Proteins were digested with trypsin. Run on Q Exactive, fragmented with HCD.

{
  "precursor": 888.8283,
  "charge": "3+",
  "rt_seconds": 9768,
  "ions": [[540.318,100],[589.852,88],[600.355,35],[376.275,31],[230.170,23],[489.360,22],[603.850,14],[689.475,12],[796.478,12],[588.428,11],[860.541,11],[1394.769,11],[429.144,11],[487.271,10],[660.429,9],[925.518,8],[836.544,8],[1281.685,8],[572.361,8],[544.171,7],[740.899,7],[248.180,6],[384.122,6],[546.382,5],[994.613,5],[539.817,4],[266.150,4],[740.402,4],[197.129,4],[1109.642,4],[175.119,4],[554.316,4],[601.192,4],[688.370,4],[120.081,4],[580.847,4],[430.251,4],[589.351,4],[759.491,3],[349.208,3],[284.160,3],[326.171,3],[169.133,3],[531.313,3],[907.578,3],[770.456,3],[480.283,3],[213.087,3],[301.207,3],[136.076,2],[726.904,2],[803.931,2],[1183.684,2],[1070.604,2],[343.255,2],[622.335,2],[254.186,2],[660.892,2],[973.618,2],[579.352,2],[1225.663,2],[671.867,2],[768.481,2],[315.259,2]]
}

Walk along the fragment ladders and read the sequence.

With m/z 888.8283 and charge 3+, the precursor has a neutral mass of 2663.463 Da.

y series from the C-terminal end, starting value H2O + H+ (19.018):
y1 376.275: +357.257 = K(+229.16)
y2 489.360: +113.085 = L/I
y3 588.428: +99.068 = V
y4 689.475: +101.047 = T
y5 836.544: +147.069 = F
y6 907.578: +71.034 = A
y7 994.613: +87.035 = S
y8 1109.642: +115.029 = D
y10 1281.685: +172.043 = a mass that would fit D + G
y11 1394.769: +113.084 = L/I
What remains between the final y ion and the whole peptide (MH+)? 1269.70 = a gap that this step does not resolve

b series, read from the N-terminus, starting from a proton (1.007):
b1 301.207: +300.200 = A with the terminal +229.16
b2 430.251: +129.044 = E
b3 487.271: +57.020 = G
b4 600.355: +113.084 = L/I
b6 796.478: +196.123 = a mass that would fit P + V
b7 925.518: +129.040 = E

From b 925.518, y 1394.769 and the neutral mass: 345.19 = a gap that this step does not resolve

That gives [TMT6plex]-AEGL[gap 196.123]E[gap 345.19]L[gap 172.043]DSAFTVLK[TMT6plex]; these steps do not settle the rest. Leu and Ile weigh the same, so both are written L.

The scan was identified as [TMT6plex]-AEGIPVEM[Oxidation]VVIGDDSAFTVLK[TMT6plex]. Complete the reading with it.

196.123: PV, 196.121 by calculation
345.19: M[Oxidation]VV, 345.172 by calculation
172.043: GD, 172.048 by calculation
Peptide mass: 2663.450 Da (calculated).

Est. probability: 90%
Peak assignments: 120.081 = imm F | 230.170 = tag ion | 301.207 = b1 | 326.171 = int. PVE | 376.275 = y1 | 430.251 = b2 | 487.271 = b3 | 489.360 = y2 | 572.361 = a4 | 588.428 = y3 | 600.355 = b4 | 689.475 = y4 | 768.481 = a6 | 796.478 = b6 | 836.544 = y5 | 907.578 = y6 | 925.518 = b7 | 994.613 = y7 | 1109.642 = y8 | 1281.685 = y10 | 1394.769 = y11